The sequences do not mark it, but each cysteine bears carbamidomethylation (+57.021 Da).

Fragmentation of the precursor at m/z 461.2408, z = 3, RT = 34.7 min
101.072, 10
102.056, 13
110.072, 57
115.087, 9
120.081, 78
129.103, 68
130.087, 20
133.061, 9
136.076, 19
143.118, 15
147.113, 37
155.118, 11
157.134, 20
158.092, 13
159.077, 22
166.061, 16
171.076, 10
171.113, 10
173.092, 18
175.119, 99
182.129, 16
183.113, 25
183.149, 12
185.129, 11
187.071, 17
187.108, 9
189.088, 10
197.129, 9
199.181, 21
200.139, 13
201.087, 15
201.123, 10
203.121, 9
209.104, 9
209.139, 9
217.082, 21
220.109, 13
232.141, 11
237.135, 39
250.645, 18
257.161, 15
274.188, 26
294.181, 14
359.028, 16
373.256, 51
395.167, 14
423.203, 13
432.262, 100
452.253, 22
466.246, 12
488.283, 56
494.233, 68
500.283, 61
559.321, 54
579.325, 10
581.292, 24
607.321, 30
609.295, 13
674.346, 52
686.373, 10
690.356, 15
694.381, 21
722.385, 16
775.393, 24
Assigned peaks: 175.12 [y1 +R], 274.19 [y2 +V], 373.26 [y3 +V], 488.28 [y4 +D], 559.32 [y5 +A], 674.35 [y6 +D], 775.39 [y7 +T], 237.14 [b2 +VH], 423.20 [b4 +AD], 494.23 [b5 +A], 607.32 [b6 +L], 158.09 [y1-NH3], 257.16 [y2-NH3], 690.36 [b7-H2O], 209.14 [a2], 579.33 [a6], 395.17 [int. HADA], 110.07 [H immonium]
Putative peptide: VHADALTDADVVR - 99%
Molecular formula: C58H96N18O21
Calculated monoisotopic mass: 1380.6997 Da
Precursor mass error: +0.6 ppm
Matched intensity: 41%
Cleavages seen: 10 of 12
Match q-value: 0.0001
From protein: Shikimate kinase (MXAN_2219, Q1DA83)
Residues: 127-139
Neutral mass: 1380.701 Da

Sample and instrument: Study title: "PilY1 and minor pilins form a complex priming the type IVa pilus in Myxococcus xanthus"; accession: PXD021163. The sample comes from Myxococcus xanthus DK 1622. Experimental condition: strain: DK1622 derivative. enzyme=trypsin. What were the spectra measured on? Q Exactive.